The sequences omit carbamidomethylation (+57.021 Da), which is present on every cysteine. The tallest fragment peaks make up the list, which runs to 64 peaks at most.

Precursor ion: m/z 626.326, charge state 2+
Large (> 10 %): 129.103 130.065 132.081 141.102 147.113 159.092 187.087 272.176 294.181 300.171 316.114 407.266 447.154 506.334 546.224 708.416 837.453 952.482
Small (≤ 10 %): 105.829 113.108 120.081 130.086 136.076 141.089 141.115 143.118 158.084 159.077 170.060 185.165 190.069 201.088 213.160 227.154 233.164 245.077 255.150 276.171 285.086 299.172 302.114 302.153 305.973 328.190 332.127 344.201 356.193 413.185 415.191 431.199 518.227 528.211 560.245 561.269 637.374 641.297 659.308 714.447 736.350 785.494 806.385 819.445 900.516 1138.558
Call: LWDEAMVLFK
Confidence in the match: 0.99
Mods: none | Monoisotopic mass: 1250.6369 Da | Intensity explained: 60% | Backbone bonds with an ion: 9 of 9 | Protein: Formate acetyltransferase (plfB, Q189V5) | Protein positions: 46-55 | Organism: Clostridioides difficile | Precursor neutral mass: 1250.637 Da | Residues whose order the peaks leave open: none
Fragment assignments: 147.11 -> y1, 294.18 -> y2, 407.27 -> y3, 506.33 -> y4, 637.37 -> y5, 708.42 -> y6, 837.45 -> y7, 952.48 -> y8, 1138.56 -> y9, 300.17 -> b2, 129.10 -> y1-H2O, 130.09 -> y1-NH3, 276.17 -> y2-H2O, 819.45 -> y7-H2O, 561.27 -> y9-NH3(2+), 272.18 -> a2, 185.17 -> internal VL-CO, 201.09 -> internal EA, 213.16 -> internal VL, 245.08 -> internal DE, 302.11 -> internal WD, 302.15 -> internal AMV, 316.11 -> internal DEA, 332.13 -> internal EAM, 344.20 -> internal MVL, 431.20 -> internal EAMV, 447.15 -> internal DEAM, 120.08 -> Imm-F, 159.09 -> Imm-W

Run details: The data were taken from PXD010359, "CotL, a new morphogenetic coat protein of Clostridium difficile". organism=Clostridioides difficile 630. Enzymatic digestion was performed using trypsin. Peptides were fragmented with HCD and the spectra were recorded on Q Exactive HF.